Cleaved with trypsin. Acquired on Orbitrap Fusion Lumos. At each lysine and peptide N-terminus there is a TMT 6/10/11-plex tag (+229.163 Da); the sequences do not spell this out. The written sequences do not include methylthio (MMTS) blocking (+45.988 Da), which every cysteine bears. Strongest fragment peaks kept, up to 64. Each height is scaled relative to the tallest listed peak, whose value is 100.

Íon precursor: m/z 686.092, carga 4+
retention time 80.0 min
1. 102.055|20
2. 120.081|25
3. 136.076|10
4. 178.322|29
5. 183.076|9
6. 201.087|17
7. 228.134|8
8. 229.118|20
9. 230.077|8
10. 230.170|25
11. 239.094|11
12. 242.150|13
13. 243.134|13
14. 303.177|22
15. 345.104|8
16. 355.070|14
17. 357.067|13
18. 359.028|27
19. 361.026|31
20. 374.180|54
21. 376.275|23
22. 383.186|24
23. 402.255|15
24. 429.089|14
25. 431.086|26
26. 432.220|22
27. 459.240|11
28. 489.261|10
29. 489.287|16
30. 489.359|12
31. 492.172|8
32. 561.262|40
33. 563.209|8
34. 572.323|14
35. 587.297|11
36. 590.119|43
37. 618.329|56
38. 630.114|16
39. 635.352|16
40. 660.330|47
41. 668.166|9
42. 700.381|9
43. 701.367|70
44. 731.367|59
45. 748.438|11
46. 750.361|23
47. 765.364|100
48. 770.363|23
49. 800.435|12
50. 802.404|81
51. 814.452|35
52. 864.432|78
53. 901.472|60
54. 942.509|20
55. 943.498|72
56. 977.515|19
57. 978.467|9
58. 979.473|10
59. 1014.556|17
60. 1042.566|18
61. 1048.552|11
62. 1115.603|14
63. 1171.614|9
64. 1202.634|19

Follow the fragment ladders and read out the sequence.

Since the precursor at m/z 686.092 has charge 4+, its neutral mass is 2740.339 Da.

y fragments, read from the C-terminus, starting with one water and one proton (19.018):
y 303.177: +284.159 = possibly Q + R
y 432.220: +129.043 = E
y 561.262: +129.042 = E
y 660.330: +99.068 = V
y 731.367: +71.037 = A
y 802.404: +71.037 = A
y 901.472: +99.068 = V
y 1014.556: +113.084 = L/I
y 1115.603: +101.047 = T
y 1202.634: +87.031 = S
Taking the last y ion from MH+ leaves 1538.71 = residues not identified by this step

The b-ion series, read from the N-terminus, with a start of 1.007 (one proton):
b2 402.255: +401.248 = possibly A + T, after taking off the terminal +229.16
b3 489.287: +87.032 = S
b4 618.329: +129.042 = E
b5 765.364: +147.035 = M(+15.99)
b6 864.432: +99.068 = V
b7 977.515: +113.083 = L/I
b8 1048.552: +71.037 = A

Joining the ladders at b 1048.552 and y 1202.634: 491.17 = residues not identified by this step

Combined: <401.248>SEM[+15.9949]VLA<491.17>STLVAAVEE<284.159>. These steps give only the mass of each gap. I and L are not distinguished.

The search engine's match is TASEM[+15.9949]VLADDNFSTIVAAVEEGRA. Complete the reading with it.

The gap of 401.248 is [+229.1629]-TA, calculated 401.248.
The gap of 491.17 is DDNF, calculated 491.165.
The gap of 284.159 is GRA, calculated 284.160.
Total: 2740.343 Da calculated, 2740.339 Da from the precursor.

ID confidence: 0.99
Peak assignments: 102.055 imm. E; 120.081 imm. F; 229.118 int. VE; 230.077 int. DN; 230.170 tag ion; 242.150 int. VAA; 303.177 y3; 345.104 int. DDN; 402.255 b2; 432.220 y4; 489.287 b3; 492.172 int. DDNF; 561.262 y5; 618.329 b4; 660.330 y6; 701.367 b5-CH4SO; 731.367 y7; 765.364 b5; 800.435 b6-CH4SO; 802.404 y8; 864.432 b6; 901.472 y9; 977.515 b7; 1014.556 y10; 1048.552 b8; 1115.603 y11; 1202.634 y12